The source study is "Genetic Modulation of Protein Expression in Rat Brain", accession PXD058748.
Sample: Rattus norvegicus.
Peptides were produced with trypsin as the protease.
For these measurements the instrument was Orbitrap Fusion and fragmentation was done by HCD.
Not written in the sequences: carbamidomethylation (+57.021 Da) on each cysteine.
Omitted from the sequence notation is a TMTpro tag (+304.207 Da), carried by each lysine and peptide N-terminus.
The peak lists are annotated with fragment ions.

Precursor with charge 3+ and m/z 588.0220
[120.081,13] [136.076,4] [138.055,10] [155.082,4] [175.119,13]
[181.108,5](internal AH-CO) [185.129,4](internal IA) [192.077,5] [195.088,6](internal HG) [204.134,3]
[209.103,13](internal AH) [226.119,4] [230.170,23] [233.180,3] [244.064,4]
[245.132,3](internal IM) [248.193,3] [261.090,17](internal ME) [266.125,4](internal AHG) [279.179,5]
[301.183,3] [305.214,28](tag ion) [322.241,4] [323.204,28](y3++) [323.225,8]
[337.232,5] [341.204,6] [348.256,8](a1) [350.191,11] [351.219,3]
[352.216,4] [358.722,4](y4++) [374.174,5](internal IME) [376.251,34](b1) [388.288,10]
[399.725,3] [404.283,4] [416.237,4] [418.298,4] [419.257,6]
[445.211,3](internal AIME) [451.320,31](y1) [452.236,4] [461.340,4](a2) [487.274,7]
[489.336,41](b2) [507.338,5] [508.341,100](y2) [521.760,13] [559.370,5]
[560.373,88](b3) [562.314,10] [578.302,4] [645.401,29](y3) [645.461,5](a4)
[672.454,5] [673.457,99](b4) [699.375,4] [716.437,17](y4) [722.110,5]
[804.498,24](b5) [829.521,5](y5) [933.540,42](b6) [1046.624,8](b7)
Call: AIAIMEIAHGK
Reliability: confident, 99%
Elemental formula: C67[13C]14H138N16[15N]4O20S
Explained intensity: 74%
Bond coverage: 10 of 10
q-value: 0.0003